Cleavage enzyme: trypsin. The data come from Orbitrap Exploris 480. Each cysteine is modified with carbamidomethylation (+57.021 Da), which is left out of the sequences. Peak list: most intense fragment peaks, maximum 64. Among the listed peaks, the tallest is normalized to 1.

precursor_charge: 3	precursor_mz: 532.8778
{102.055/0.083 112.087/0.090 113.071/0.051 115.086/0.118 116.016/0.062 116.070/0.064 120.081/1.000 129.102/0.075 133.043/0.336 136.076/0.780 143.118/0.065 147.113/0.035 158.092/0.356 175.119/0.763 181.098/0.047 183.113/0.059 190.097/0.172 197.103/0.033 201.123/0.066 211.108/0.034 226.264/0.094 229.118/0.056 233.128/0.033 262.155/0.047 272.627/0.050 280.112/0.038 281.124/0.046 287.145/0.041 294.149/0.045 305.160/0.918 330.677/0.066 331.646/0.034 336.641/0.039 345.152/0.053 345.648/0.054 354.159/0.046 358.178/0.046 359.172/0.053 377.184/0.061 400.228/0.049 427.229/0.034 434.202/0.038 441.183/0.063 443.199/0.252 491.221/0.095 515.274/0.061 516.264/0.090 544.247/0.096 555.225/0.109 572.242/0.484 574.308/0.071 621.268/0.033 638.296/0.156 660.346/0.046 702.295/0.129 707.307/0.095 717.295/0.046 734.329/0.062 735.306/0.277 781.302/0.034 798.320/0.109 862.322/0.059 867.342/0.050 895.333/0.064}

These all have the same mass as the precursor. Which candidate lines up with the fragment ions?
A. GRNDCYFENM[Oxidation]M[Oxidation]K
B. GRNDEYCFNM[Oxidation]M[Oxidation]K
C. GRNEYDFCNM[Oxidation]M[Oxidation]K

Which one? B, GRNDEYCFNM[Oxidation]M[Oxidation]K.

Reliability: secure
Labelled peaks: 102.055 is imm(E), 112.087 is imm(R-NH3), 120.081 is imm(F), 129.102 is y1-H2O, 133.043 is imm(C(cam)), 136.076 is imm(Y), 147.113 is y1, 197.103 is b2-NH3, 294.149 is y2, 377.184 is y3-CH4SO, 441.183 is y3, 443.199 is b4, 544.247 is a5, 555.225 is y4, 572.242 is b5, 638.296 is y5-CH4SO, 702.295 is y5, 707.307 is a6, 717.295 is b6-H2O, 735.306 is b6, 862.322 is y6, 867.342 is a7, 895.333 is b7